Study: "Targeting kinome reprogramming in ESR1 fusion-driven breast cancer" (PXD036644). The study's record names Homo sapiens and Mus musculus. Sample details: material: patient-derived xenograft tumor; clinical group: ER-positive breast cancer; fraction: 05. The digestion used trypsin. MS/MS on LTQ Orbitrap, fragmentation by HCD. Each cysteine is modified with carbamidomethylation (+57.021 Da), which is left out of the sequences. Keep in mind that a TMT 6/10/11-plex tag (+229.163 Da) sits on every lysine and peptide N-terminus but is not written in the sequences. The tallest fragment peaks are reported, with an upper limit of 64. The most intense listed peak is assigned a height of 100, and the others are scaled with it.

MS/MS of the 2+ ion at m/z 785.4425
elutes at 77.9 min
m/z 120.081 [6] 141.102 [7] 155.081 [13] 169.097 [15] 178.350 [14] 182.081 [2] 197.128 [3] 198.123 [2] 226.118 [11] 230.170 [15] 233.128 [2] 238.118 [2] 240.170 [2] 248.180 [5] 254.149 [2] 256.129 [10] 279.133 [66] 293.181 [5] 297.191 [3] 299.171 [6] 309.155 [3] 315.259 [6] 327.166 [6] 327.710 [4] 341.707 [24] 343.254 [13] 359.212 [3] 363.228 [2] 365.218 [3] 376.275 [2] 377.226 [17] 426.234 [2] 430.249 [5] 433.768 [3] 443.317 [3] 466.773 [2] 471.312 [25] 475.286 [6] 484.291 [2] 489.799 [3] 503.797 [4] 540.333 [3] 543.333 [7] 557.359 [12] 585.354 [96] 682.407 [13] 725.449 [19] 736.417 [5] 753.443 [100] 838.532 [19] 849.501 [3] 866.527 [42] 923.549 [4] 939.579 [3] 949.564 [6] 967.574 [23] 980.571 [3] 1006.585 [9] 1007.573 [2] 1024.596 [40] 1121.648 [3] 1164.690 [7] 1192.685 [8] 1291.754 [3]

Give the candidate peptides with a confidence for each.
LQNPAITGPAVPY
Match confidence: 99%
Could also be: n/a

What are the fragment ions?
y1 182.081; y2 279.133; b1 343.254; b2 471.312; b3 585.354; b4 682.407; b5 753.443; b6 866.527; b7 967.574; b8 1024.596; b9 1121.648; b10 1192.685; b11 1291.754; b5-17 736.417; b6-17 849.501; b7-18 949.564; b8-18 1006.585; b8-17 1007.573; a1 315.259; a2 443.317; a3 557.359; a5 725.449; a6 838.532; a7 939.579; a10 1164.690; PA-28 internal 141.102; GP internal 155.081; PA internal 169.097; VP internal 197.128; GPA internal 226.118; TGP-18 internal 238.118; TGP internal 256.129; TGPA internal 327.166; PAVP internal 365.218; tag ion 230.170

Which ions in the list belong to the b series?
b1, b2, b3, b4, b5, b6, b7, b8, b9, b10 and b11.

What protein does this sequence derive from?
E3 ubiquitin-protein ligase NEDD4-like (NEDD4L, Q96PU5, Homo sapiens), residues 581 to 593; the same sequence is also encoded elsewhere (other genes: 1).

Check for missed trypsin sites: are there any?
None present.